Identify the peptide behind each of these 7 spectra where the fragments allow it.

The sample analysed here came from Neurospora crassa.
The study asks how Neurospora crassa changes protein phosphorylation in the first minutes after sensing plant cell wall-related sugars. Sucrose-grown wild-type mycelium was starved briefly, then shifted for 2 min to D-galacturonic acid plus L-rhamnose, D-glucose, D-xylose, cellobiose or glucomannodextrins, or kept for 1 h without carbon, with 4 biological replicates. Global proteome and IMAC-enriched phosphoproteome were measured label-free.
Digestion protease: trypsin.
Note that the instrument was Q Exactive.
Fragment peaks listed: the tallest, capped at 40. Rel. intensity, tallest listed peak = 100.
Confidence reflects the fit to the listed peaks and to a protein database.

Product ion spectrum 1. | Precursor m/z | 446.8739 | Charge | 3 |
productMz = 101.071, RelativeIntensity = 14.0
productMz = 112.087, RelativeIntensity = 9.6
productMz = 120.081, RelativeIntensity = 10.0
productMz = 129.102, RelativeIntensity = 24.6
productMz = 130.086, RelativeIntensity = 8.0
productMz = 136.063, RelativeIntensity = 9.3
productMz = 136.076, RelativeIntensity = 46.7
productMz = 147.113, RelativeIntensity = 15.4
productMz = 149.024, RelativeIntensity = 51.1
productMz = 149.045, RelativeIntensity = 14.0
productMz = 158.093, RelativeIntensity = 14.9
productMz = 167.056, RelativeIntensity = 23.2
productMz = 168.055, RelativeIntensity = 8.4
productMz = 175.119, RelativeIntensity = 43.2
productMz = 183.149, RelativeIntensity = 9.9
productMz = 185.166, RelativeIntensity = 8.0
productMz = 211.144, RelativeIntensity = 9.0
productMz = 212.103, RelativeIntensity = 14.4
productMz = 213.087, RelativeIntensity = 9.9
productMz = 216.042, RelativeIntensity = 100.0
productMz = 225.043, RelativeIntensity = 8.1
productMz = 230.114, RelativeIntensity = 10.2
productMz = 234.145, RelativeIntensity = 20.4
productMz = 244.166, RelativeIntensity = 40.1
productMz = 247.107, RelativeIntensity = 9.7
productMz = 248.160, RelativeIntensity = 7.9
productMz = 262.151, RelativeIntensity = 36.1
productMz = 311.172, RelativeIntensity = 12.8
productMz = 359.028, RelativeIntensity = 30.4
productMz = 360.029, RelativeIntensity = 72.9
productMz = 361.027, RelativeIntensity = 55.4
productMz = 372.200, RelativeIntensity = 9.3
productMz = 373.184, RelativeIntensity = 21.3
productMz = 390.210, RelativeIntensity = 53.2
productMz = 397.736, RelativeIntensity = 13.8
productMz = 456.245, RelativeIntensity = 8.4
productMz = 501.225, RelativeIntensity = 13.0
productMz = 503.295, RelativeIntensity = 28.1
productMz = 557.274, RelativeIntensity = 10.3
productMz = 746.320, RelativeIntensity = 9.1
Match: QTVYTY[Phospho]IQSR
Est. probability: 75%
Other contenders: QTVYT[Phospho]YIQSR - 20%
Protein match: Protein kinase Yak1 (prk-2, Q7SBT7)
Species: Neurospora crassa
Ions assigned (top candidate):
* 101.071 = a1
* 112.087 = Imm-R-17
* 136.076 = Imm-Y
* 158.093 = y1-17
* 175.119 = y1
* 212.103 = b2-18
* 213.087 = b2-17
* 216.042 = Imm-Y(ph)
* 230.114 = b2
* 262.151 = y2
* 311.172 = b3-18
* 372.200 = y3-18
* 373.184 = y3-17
* 390.210 = y3
* 503.295 = y4
* 746.320 = y5

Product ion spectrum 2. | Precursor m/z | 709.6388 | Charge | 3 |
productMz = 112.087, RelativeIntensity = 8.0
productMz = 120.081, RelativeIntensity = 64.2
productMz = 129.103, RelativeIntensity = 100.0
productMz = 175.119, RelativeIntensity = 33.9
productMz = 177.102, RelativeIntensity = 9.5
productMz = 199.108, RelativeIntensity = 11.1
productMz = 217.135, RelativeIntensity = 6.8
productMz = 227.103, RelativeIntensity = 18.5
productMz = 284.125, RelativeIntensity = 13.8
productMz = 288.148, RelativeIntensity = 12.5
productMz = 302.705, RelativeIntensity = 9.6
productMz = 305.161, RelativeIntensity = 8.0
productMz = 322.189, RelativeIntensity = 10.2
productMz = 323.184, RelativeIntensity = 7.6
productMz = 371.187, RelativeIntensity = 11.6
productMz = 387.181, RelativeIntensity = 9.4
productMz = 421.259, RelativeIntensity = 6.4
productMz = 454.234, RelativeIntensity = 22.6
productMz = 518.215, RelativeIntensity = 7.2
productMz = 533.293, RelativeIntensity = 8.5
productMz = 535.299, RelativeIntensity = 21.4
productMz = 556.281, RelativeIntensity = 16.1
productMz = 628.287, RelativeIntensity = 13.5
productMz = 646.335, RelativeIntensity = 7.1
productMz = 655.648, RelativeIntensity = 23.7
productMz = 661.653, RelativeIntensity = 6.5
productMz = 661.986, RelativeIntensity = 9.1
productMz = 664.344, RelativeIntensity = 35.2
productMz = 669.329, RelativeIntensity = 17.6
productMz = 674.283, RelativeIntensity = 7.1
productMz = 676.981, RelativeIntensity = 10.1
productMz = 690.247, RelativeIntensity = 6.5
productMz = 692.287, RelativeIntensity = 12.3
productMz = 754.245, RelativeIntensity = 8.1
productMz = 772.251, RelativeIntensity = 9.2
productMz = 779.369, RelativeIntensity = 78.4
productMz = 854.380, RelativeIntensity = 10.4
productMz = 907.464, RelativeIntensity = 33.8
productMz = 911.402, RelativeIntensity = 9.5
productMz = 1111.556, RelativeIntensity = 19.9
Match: RMT[Phospho]M[Oxidation]SSPEGFKDENVFR
Est. probability: 70%
Other contenders: RM[Oxidation]T[Phospho]MSSPEGFKDENVFR - 15%; RM[Oxidation]TMSS[Phospho]PEGFKDENVFR - 10%
Protein match: glucokinase (NCU00575, Q7SF75)
Species: Neurospora crassa
Ions assigned (top candidate):
* 112.087 = Imm-R-17
* 120.081 = Imm-F
* 175.119 = y1
* 199.108 = int(PE-28)
* 227.103 = int(PE)
* 284.125 = int(PEG)
* 288.148 = b2
* 305.161 = y2-17
* 322.189 = y2
* 371.187 = b3-98
* 421.259 = y3
* 454.234 = y7^2+
* 535.299 = y4
* 556.281 = y9^2+
* 646.335 = y5-18
* 664.344 = y5
* 669.329 = y11^2+
* 676.981 = p-98^3+
* 692.287 = b6-98
* 772.251 = b6-18
* 779.369 = y6
* 854.380 = b15-98^2+
* 907.464 = y7
* 1111.556 = y9

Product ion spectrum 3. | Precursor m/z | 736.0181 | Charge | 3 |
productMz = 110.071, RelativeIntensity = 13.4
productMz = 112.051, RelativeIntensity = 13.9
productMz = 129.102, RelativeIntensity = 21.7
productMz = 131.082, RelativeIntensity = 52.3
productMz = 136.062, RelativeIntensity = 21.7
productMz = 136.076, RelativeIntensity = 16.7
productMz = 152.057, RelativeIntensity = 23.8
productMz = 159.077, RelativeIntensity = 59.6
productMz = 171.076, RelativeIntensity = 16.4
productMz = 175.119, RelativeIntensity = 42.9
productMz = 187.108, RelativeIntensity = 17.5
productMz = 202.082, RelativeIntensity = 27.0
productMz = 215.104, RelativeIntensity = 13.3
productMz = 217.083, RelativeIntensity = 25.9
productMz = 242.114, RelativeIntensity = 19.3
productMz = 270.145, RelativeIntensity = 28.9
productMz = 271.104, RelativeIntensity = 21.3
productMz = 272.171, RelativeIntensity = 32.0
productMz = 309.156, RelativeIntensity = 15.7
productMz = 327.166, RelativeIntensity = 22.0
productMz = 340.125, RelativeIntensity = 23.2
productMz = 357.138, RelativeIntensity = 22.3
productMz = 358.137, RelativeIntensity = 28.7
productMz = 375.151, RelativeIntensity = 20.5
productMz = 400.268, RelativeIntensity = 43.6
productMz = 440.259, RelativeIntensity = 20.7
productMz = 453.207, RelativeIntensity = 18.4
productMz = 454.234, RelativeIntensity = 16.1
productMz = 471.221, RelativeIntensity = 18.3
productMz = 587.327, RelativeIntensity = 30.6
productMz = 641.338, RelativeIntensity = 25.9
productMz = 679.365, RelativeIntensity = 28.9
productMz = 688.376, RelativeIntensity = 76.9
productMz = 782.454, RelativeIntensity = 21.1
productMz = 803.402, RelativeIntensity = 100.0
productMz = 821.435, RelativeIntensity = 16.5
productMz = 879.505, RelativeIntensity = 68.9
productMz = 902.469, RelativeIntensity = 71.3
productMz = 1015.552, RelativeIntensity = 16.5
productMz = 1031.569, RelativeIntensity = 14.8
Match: SATDVSTAPTQTS[Phospho]PPGLDKPR
Est. probability: 65%
Other contenders: SATDVSTAPTQT[Phospho]SPPGLDKPR - 15%; SATDVSTAPT[Phospho]QTSPPGLDKPR - 10%
Protein match: RRM domain-containing protein (NCU07883, Q7SB10)
Species: Neurospora crassa
Ions assigned (top candidate):
* 131.082 = a2
* 159.077 = b2
* 175.119 = y1
* 187.108 = int(VS)
* 215.104 = int(DV)
* 217.083 = int(TD)
* 242.114 = b3-18
* 270.145 = int(TAP)
* 272.171 = y2
* 309.156 = int(PTQ-18)
* 327.166 = int(PTQ)
* 357.138 = b4-18
* 375.151 = b4
* 400.268 = y3
* 440.259 = y8^2+
* 688.376 = y13-98^2+
* 782.454 = y7
* 879.505 = y8

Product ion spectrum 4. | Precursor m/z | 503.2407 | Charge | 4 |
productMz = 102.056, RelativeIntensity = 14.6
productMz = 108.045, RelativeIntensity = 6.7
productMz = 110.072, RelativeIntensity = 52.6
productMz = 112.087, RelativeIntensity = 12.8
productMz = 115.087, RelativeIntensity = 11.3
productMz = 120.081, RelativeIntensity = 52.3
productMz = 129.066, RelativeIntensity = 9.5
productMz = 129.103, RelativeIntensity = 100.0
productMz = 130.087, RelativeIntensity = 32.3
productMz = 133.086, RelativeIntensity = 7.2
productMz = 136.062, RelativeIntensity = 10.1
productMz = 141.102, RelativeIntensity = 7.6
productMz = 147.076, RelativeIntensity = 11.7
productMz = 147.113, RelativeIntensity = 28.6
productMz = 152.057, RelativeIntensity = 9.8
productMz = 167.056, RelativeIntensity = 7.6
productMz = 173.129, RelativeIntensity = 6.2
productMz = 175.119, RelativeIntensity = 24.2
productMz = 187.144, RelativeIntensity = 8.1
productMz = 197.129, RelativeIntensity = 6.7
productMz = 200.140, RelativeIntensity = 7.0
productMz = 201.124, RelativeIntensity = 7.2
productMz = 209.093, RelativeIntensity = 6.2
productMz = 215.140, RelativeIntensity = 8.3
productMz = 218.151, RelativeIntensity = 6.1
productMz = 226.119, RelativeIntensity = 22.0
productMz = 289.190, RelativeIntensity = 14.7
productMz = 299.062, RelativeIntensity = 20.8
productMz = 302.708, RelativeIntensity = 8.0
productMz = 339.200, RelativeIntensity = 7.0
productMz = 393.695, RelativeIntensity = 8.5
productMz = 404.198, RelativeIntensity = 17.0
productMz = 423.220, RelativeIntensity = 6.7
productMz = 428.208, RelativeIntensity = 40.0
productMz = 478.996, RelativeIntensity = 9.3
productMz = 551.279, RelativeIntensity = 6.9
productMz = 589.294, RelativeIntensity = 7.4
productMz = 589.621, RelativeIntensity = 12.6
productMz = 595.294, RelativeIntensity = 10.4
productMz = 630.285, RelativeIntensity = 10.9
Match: SSSRPDRS[Phospho]PERLAETNK
Est. probability: 85%
Other contenders: -
Calculated mass: 2008.9327 Da
Error: +0.5 ppm
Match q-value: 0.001
Protein match: Rho GTPase activator Rga (NCU07688, V5INV2)
Species: Neurospora crassa
Residues the ladder does not order: S1-D6, S8-N16
Ions assigned:
* 102.056 = Imm-E
* 112.087 = Imm-R-17
* 129.103 = y1-18
* 130.087 = y1-17
* 147.076 = a2
* 147.113 = y1
* 393.695 = b7^2+
* 428.208 = b8-98^2+
* 630.285 = b6

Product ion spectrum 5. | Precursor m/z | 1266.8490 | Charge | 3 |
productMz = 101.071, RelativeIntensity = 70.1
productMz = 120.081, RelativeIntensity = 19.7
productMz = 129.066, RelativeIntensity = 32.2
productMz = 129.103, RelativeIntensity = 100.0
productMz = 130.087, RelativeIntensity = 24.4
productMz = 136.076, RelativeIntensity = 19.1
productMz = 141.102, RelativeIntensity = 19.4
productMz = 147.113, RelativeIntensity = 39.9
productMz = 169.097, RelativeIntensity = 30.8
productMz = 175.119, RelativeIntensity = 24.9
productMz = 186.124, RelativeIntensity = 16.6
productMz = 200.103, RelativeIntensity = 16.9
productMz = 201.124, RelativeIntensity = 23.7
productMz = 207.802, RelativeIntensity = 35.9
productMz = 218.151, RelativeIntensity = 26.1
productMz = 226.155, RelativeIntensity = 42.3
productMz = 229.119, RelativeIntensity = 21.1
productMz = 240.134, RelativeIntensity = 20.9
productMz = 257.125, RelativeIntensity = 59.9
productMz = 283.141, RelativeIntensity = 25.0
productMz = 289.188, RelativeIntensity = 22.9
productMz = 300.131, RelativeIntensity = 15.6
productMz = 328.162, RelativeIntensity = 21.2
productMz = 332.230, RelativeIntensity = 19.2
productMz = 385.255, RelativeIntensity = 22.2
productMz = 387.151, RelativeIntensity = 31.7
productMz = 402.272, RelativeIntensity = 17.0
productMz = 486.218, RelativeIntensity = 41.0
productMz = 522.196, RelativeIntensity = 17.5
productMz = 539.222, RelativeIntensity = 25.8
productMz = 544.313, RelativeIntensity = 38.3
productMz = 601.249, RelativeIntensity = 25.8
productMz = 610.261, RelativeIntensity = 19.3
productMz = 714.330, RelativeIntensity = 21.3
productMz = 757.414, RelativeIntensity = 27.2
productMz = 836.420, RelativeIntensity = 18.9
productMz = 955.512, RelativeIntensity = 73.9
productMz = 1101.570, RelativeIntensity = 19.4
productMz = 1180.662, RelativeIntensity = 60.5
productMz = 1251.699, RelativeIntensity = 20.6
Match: GAQANNATES[Phospho]GDEDDDAS[Phospho]DVDYFAPKPTPEELAAK
Est. probability: 35%
Other contenders: GAQANNAT[Phospho]ESGDEDDDAS[Phospho]DVDYFAPKPTPEELAAK - 20%; GAQANNAT[Phospho]ES[Phospho]GDEDDDASDVDYFAPKPTPEELAAK - 15%; GAQANNATES[Phospho]GDEDDDASDVDY[Phospho]FAPKPTPEELAAK - 10%
Ions assigned (top candidate):
* 101.071 = a2
* 120.081 = Imm-F
* 129.066 = b2
* 129.103 = y1-18
* 130.087 = y1-17
* 136.076 = Imm-Y
* 141.102 = int(AP-28)
* 147.113 = y1
* 169.097 = int(AP)
* 200.103 = int(AQ)
* 201.124 = y2-17
* 218.151 = y2
* 226.155 = int(PK)
* 257.125 = b3
* 289.188 = y3
* 300.131 = int(ANN)
* 328.162 = b4
* 402.272 = y4
* 539.222 = b6-17
* 610.261 = b7-17
* 757.414 = y7
* 955.512 = y9
* 1180.662 = y11
* 1251.699 = y12

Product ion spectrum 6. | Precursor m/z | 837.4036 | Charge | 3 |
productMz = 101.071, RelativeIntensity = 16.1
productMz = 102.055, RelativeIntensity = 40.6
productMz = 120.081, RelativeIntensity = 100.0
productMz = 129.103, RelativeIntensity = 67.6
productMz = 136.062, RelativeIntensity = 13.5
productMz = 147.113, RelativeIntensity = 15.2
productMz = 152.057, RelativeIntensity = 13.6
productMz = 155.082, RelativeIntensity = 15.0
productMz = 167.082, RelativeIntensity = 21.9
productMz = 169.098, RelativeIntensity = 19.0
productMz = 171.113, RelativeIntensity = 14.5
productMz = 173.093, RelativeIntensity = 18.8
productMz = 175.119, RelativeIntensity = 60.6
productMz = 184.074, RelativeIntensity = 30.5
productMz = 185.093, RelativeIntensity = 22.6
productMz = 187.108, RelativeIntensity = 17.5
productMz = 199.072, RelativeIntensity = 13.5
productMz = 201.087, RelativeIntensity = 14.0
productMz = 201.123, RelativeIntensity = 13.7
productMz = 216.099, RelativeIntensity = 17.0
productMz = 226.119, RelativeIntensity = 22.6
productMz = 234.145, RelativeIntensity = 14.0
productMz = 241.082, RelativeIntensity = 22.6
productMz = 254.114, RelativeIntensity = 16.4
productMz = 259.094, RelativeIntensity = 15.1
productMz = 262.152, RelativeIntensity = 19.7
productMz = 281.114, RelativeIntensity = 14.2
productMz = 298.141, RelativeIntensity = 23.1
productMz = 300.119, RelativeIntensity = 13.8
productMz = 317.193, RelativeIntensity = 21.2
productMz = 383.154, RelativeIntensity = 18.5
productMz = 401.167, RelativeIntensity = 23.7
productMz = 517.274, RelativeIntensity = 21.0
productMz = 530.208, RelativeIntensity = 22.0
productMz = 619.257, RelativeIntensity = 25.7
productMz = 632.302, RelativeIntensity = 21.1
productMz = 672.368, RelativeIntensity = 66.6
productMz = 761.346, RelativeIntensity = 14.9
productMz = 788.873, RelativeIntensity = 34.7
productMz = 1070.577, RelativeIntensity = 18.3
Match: [Acetyl]-SSTTEALLVSQNS[Phospho]PSTLPEAISR
Est. probability: 50%
Other contenders: [Acetyl]-SSTTEALLVS[Phospho]QNSPSTLPEAISR - 5%
Ions assigned (top candidate):
* 101.071 = Imm-Q
* 102.055 = a1
* 175.119 = y1
* 199.072 = b2-18
* 262.152 = y2
* 298.141 = int(PEA)
* 300.119 = b3-18
* 401.167 = b4-18
* 530.208 = b5-18
* 619.257 = b6
* 672.368 = y6
* 1070.577 = y10

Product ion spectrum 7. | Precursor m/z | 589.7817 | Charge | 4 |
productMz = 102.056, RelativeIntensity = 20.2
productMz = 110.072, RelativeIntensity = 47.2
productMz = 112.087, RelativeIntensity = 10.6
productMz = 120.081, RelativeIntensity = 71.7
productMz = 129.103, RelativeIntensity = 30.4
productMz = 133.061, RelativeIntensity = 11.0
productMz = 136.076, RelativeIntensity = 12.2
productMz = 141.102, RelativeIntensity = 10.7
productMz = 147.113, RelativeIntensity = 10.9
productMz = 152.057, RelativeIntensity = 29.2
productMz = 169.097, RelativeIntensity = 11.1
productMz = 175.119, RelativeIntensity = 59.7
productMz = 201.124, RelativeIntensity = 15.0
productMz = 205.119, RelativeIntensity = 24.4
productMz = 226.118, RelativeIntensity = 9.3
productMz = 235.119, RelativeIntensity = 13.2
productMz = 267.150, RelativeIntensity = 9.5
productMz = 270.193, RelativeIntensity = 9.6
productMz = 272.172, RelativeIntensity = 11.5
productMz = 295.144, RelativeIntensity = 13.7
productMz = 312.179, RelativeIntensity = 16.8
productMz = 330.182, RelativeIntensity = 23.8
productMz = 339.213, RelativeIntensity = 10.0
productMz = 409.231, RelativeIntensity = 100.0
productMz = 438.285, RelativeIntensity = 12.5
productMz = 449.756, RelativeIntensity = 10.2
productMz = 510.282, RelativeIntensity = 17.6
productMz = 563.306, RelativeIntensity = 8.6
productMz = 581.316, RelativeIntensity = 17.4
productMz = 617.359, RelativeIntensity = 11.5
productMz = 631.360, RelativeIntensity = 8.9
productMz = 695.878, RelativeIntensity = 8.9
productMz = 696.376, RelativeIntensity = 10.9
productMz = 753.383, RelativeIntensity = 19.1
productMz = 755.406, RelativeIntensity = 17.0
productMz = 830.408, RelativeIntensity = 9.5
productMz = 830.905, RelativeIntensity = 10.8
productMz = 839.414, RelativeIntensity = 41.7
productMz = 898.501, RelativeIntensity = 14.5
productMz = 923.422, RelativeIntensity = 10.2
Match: RLS[Phospho]VSTEPRPGVEDGDATPHR
Est. probability: 85%
Other contenders: RLSVS[Phospho]TEPRPGVEDGDATPHR - 5%
Calculated mass: 2355.0969 Da
Error: +0.4 ppm
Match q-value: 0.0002
Protein match: Peroxin/Ferlin domain-containing protein (NCU04604, Q1K6B6)
Species: Neurospora crassa
Residues the ladder does not order: R1-L2, S3-D16
Ions assigned (top candidate):
* 102.056 = Imm-E
* 110.072 = Imm-H
* 112.087 = Imm-R-17
* 175.119 = y1
* 205.119 = y3^2+
* 235.119 = int(PH)
* 270.193 = b2
* 312.179 = y2
* 339.213 = b3-98
* 409.231 = y3
* 438.285 = b4-98
* 510.282 = y4
* 563.306 = y5-18
* 581.316 = y5
* 631.360 = b12-98^2+
* 695.878 = b13-98^2+
* 696.376 = b13-98^2+ M+1
* 753.383 = b14-98^2+
* 755.406 = b7-98
* 839.414 = b16-98^2+